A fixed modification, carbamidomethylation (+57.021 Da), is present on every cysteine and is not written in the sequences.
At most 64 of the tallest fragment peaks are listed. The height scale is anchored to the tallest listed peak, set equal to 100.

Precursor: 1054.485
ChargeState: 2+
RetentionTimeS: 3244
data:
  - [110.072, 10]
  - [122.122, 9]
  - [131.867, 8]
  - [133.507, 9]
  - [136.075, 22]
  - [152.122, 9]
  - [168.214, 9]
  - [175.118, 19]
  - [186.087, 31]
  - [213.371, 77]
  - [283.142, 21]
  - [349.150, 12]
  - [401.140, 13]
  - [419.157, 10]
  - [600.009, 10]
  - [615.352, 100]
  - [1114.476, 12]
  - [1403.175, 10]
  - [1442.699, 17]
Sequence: ANYSMVFDSYSEVPANVSK
Reliability: 60%
Ions assigned:
y6	615.352
y13	1442.699
b2	186.087
b3	349.150
b4-17	419.157
internal-PAN	283.142
imm Y	136.075

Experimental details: Organism: Mycobacterium tuberculosis. Conditions of this sample: material: cells; medium: Middlebrook 7H9 with OADC; extract: whole-cell lysate, in-gel trypsin digest. The sample was digested using trypsin. For these measurements the instrument was Q Exactive.